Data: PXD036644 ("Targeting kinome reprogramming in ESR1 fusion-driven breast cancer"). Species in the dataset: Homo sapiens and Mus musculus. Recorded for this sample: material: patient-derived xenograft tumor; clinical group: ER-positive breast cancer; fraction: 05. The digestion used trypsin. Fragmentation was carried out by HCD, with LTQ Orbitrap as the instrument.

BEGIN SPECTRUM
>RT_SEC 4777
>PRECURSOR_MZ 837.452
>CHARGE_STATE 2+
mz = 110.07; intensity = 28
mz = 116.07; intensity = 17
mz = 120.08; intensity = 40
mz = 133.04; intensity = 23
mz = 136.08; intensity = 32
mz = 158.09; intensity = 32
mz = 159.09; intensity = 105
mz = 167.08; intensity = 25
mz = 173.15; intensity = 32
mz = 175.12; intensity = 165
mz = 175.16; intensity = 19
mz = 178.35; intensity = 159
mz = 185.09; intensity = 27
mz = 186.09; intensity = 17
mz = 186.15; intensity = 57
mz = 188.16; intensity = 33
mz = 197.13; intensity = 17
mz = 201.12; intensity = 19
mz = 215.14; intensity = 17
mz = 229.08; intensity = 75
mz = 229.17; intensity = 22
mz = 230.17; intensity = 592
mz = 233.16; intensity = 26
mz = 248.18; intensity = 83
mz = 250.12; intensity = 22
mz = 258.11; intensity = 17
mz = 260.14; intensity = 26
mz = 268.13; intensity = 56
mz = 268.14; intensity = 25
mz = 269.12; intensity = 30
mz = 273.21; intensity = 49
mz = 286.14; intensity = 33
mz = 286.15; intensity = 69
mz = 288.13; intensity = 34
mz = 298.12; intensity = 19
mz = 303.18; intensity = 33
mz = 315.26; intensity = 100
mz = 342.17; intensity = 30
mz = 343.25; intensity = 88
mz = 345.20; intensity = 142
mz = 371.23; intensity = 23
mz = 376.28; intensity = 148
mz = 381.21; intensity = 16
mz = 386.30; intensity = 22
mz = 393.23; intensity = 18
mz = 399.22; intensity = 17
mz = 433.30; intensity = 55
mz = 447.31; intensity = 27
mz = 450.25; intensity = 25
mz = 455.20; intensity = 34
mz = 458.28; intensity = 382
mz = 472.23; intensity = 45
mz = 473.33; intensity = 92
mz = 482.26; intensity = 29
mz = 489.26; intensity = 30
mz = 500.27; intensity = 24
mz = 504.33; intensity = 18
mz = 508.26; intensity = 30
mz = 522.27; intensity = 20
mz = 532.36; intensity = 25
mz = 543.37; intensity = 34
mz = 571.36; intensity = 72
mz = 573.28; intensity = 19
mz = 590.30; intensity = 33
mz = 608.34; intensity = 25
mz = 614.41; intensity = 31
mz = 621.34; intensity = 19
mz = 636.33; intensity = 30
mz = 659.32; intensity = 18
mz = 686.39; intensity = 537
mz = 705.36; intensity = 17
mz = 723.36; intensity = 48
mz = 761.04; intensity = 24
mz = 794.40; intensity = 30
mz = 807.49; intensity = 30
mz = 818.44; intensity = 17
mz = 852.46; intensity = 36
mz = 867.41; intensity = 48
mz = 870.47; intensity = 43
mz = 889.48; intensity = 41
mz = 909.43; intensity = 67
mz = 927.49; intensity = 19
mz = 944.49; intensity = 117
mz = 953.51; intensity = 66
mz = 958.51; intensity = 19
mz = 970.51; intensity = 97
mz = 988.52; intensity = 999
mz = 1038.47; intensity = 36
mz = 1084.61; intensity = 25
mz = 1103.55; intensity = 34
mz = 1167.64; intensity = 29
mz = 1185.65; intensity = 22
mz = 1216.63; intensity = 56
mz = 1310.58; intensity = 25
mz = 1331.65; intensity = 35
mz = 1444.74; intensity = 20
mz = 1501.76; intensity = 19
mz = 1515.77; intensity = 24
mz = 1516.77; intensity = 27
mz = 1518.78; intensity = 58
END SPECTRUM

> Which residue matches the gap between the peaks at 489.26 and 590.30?
Delta = 101.04; match: threonine (T) (residue mass 101.05).

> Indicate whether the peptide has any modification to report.
Yes, the peptide carries a TMT 6/10/11-plex tag on the N-terminus.

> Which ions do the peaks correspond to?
{"y1-NH3": 158.09, "imm W": 159.09, "int PS-H2O": 167.08, "y1": 175.12, "int PS": 185.09, "int TI-H2O": 197.13, "int TI": 215.14, "tag ion": 230.17, "int TW-CO": 260.14, "int PST-H2O": 268.13, "int PST": 286.14, "y2-NH3": 286.15, "int TW": 288.13, "y2": 303.18, "a1": 315.26, "b1": 343.25, "int PSTI": 399.22, "b2": 458.28, "y3-NH3": 472.23, "y3": 489.26, "int PSTIT": 500.27, "a3": 543.37, "b3": 571.36, "y4-NH3": 573.28, "y4": 590.30, "b4": 686.39, "b6-H2O": 852.46, "b6": 870.47, "b7-H2O": 953.51, "y8-H2O": 970.51, "y8": 988.52, "b8": 1084.61, "y9": 1103.55, "b9-H2O": 1167.64, "b9": 1185.65, "y10": 1216.63, "y11": 1331.65}

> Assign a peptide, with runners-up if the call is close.
[TMT6plex]-LDIDPSTITWQR (99%)

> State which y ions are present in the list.
y1, y2, y3, y4, y8, y9, y10 and y11.